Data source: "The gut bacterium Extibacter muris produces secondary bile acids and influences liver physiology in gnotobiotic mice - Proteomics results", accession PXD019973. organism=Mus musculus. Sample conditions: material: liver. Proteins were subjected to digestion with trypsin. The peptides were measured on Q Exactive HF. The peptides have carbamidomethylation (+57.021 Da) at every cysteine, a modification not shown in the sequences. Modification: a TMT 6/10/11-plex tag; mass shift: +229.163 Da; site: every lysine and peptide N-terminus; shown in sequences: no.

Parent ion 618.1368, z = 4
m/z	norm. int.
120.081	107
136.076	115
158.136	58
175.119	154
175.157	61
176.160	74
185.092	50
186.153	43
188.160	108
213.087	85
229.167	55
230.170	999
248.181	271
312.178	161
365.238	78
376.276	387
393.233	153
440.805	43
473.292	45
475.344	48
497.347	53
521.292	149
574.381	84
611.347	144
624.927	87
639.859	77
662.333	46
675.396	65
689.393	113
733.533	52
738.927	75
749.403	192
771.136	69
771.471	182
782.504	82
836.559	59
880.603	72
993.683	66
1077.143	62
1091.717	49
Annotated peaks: 230.170 tag ion | 376.276 y1 | 749.403 b4 | 393.233 b1 | 521.292 b2 | 611.347 b6²⁺ | 136.076 imm Y | 689.393 b8²⁺ | 120.081 imm F | 624.927 y7²⁺ | 574.381 y9³⁺ | 365.238 a1 | 639.859 b7²⁺ | 738.927 b9²⁺ | 880.603 y3 | 993.683 y4 | 497.347 y4²⁺ | 733.533 y2 | 473.292 int DK | 440.805 y3²⁺
Call: YQLDKDGVVLFKK - confident
Modifications: only the fixed ones
Molecular formula: C105[13C]16H197N21[15N]4O28
Monoisotopic mass: 2468.5178 Da
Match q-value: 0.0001
Protein match: Protein disulfide-isomerase (P4hb, P09103)
Position in protein: 198-210
Protein's organism: Mus musculus
Measured neutral mass: 2468.518 Da
Order not fixed by the main ion series: L3-D4, K5-D6